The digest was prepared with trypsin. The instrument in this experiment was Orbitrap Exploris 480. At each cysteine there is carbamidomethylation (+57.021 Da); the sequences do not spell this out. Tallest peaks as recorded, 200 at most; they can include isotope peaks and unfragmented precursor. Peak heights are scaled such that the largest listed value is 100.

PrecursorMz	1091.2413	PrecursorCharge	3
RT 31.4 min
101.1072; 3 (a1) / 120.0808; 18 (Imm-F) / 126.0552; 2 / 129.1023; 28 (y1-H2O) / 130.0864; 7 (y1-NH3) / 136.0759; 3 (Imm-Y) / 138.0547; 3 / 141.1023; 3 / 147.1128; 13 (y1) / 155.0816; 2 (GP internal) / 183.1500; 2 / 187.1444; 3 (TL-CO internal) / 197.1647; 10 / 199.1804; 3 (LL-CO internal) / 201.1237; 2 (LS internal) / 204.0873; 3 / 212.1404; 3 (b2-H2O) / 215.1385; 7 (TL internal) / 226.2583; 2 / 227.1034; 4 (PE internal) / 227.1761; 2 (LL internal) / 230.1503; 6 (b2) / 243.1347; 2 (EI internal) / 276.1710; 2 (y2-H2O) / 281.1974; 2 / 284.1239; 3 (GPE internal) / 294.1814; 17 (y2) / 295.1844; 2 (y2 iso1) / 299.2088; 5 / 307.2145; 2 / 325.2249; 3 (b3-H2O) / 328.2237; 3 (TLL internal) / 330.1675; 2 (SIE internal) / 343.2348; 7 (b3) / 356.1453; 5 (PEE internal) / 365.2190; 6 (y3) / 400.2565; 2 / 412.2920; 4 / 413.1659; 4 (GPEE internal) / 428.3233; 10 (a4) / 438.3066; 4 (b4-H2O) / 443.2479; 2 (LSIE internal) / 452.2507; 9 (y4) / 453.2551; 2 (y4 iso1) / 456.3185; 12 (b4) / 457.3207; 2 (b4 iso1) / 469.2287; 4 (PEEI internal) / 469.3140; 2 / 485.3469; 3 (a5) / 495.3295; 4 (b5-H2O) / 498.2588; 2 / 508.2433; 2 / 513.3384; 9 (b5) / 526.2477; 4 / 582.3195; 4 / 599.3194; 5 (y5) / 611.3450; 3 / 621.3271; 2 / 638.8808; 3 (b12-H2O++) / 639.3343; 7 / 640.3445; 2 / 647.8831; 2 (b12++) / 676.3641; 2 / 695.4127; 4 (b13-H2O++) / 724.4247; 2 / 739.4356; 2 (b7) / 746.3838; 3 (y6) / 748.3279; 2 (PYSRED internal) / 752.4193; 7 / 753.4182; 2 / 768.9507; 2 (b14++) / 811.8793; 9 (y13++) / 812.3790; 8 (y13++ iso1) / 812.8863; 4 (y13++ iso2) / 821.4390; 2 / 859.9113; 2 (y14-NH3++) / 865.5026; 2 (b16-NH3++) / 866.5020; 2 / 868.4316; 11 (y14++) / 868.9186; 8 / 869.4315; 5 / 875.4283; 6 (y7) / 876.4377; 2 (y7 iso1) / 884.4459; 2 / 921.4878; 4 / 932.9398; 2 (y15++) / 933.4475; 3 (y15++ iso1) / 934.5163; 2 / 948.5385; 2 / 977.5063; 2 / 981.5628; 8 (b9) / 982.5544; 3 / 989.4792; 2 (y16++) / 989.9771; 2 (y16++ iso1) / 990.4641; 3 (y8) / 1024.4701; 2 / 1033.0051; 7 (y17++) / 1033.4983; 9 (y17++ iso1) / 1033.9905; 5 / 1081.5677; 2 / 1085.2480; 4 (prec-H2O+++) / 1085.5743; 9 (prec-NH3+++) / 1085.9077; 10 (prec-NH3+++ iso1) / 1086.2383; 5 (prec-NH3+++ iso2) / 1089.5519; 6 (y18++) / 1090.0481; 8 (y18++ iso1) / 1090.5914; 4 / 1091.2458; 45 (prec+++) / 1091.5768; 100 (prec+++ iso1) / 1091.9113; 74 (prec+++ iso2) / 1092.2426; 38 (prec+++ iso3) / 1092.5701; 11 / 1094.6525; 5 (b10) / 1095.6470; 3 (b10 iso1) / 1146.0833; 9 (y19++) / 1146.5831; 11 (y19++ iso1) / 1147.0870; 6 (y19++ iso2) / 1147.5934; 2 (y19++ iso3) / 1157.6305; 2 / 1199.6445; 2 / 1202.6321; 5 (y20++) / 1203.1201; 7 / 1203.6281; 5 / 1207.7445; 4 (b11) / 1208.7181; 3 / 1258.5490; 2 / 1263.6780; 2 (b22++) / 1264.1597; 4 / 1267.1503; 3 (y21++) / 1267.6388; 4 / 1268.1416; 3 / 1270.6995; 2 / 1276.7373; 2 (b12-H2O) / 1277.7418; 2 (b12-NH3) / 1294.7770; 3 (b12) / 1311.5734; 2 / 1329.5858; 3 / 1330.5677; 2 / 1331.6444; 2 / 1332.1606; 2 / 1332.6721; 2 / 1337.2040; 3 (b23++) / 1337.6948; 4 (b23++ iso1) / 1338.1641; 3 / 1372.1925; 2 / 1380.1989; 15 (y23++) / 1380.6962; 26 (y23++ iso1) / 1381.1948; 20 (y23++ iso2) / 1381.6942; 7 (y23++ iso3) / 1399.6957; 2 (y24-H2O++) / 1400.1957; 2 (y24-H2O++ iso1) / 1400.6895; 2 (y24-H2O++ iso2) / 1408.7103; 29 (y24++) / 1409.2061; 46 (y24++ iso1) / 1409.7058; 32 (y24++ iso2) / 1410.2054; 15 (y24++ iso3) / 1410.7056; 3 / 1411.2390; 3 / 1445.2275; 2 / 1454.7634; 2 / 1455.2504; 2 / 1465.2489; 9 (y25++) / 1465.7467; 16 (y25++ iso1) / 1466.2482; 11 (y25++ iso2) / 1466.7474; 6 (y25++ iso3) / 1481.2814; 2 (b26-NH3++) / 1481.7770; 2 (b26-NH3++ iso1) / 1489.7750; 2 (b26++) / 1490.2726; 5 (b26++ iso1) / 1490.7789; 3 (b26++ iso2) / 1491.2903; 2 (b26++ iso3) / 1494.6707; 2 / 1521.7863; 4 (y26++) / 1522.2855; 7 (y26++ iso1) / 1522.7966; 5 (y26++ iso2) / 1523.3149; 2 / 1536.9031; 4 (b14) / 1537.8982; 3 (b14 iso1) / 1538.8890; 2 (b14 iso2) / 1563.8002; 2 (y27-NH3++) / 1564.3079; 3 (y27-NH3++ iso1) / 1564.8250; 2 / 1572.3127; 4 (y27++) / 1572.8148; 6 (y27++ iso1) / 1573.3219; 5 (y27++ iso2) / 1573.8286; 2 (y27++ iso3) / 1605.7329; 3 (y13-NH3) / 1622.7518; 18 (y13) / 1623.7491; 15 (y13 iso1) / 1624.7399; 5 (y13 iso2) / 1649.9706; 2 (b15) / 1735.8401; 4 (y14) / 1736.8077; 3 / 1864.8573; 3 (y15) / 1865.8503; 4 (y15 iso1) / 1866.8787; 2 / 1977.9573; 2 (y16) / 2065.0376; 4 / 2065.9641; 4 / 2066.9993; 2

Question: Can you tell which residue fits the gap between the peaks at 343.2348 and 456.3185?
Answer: The match is leucine or isoleucine (L/I): gap 113.0837, residue mass 113.0841.

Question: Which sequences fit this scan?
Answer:
  KTLLGPEEILLSIEIPYSREDEFFSAFK (near certain, 99%)

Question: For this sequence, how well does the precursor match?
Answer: The m/z calculates to 1091.2427, so the error is -1.3 ppm.

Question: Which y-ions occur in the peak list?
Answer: y1, y2, y3, y4, y5, y6, y7, y8, y13, y14, y15, y16, y17, y18, y19, y20, y21, y23, y24, y25, y26 and y27.

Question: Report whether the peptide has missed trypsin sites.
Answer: 2; cleavage was missed after K1 and R19.